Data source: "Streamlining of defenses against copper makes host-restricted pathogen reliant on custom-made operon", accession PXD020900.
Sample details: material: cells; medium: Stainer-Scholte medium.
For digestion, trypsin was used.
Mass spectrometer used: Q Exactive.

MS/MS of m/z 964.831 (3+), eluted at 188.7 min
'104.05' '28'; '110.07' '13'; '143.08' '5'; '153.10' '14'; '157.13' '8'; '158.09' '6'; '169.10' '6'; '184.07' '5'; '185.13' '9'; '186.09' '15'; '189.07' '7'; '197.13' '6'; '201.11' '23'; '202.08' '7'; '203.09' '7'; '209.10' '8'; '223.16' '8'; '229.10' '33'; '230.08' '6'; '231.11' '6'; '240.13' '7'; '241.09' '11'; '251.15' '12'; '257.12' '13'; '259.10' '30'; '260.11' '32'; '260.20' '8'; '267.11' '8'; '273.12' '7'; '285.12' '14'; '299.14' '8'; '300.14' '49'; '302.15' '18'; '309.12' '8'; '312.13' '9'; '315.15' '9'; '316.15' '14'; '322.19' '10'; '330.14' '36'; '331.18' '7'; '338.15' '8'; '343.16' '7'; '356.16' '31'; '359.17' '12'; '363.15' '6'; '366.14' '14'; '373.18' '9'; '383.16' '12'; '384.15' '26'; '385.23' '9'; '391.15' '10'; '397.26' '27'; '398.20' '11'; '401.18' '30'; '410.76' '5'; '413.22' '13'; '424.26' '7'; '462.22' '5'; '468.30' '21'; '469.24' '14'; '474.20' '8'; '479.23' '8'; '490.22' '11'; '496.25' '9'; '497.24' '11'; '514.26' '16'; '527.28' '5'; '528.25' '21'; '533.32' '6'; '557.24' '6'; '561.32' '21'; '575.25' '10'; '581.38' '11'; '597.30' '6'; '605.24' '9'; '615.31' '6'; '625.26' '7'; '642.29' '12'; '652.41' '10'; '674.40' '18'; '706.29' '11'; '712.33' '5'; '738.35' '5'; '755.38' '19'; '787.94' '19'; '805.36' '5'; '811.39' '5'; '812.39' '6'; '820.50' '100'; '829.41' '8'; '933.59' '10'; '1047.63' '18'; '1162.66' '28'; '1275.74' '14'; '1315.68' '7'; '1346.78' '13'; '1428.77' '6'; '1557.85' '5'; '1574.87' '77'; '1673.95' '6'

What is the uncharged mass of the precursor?
M = (m/z − 1.00728) × 3 = 2891.471 Da.

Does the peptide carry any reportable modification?
No.

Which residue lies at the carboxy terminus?
Lysine (K).

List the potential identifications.
GSNAALTDVMAGMVPMAIDNLPAALAHIK (near certain)

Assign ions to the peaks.
mz,ion
260.20,y2
397.26,y3
468.30,y4
581.38,y5
652.41,y6
820.50,y8
410.76,y8++
933.59,y9
1047.63,y10
1162.66,y11
1275.74,y12
1346.78,y13
1574.87,y15
787.94,y15++
1673.95,y16
259.10,b3
330.14,b4
401.18,b5
514.26,b6
615.31,b7
829.41,b9
1557.85,y15-NH3
241.09,b3-H2O
312.13,b4-H2O
383.16,b5-H2O
384.15,b5-NH3
496.25,b6-H2O
497.24,b6-NH3
597.30,b7-H2O
712.33,b8-H2O
811.39,b9-H2O
812.39,b9-NH3
302.15,a4
373.18,a5
143.08,int(AA)
157.13,int(AL-CO)
158.09,int(NA-CO)
169.10,int(PA)
184.07,int(SN-H2O)
185.13,int(AL)
186.09,int(NA)
189.07,int(GM)
197.13,int(VP)
201.11,int(PM-CO)
202.08,int(SN)
203.09,int(MA)
209.10,int(AH)
223.16,int(HI-CO)
229.10,int(PM)
230.08,int(DN)
231.11,int(VM)
240.13,int(PAA)
251.15,int(HI)
257.12,int(NAA)
260.11,int(MAG)
273.12,int(SNA)
300.14,int(PMA)
316.15,int(TDV)
322.19,int(LAH)
343.16,int(IDN)
359.17,int(VMAG)
391.15,int(MAGM)
413.22,int(PMAI)
528.25,int(PMAID)
561.32,int(PAALAH)
642.29,int(PMAIDN)
104.05,M immonium
110.07,H immonium

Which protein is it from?
Tripartite tricarboxylate transporter family receptor (L490_0923, A0ABR4RGP8), residues 192 to 220.

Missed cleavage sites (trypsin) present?
Missed sites: 0.